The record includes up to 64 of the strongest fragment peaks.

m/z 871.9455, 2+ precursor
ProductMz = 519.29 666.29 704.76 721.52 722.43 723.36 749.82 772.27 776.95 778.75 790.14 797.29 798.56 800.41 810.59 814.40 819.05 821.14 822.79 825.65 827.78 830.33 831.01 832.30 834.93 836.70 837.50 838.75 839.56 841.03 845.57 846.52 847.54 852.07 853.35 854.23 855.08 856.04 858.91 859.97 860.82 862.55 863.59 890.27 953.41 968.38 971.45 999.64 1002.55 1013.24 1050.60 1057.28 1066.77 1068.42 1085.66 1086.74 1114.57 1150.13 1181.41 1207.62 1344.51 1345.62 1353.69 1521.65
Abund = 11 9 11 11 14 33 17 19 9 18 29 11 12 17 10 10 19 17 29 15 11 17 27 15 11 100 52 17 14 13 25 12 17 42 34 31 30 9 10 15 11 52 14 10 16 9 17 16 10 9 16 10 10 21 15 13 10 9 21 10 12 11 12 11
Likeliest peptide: VSVLYLDTEGFESVGK - confident
Mods: none
Formula: C79H123N17O27
Error: -0.6 ppm
Bond coverage: 10 of 15
Neutral mass: 1741.876 Da
Residues whose order the peaks leave open: V1-S2, V3-L4, S13-K16
Annotated peaks: y5 = 519.29, y6 = 666.29, y7 = 723.36, y8 = 852.07, y9 = 953.41, y10 = 1068.42, y11 = 1181.41, y12 = 1344.51, y14(2+) = 778.75, b7 = 790.14, b12 = 1353.69, b7-H2O = 772.27, b14-H2O = 1521.65, parent-H2O(2+) = 862.55, y12 13C = 1345.62

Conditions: Proteolysis was carried out with trypsin. Fragmentation technique: CID. Fragment masses are of low resolution, good to about 0.5 m/z.